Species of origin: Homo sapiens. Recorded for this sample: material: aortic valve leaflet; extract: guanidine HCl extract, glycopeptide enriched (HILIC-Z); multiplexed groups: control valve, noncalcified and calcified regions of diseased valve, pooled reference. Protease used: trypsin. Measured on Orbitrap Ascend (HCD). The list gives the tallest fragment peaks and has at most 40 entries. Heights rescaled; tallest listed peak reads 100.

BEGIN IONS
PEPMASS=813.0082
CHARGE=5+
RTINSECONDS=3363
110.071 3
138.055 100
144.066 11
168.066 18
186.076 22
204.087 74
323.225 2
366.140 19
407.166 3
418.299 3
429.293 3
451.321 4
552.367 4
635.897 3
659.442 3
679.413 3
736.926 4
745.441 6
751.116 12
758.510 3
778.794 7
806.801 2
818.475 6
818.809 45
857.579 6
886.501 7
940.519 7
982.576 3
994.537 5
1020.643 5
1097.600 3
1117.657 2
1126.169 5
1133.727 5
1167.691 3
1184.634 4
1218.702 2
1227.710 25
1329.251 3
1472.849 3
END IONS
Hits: no peptide assigned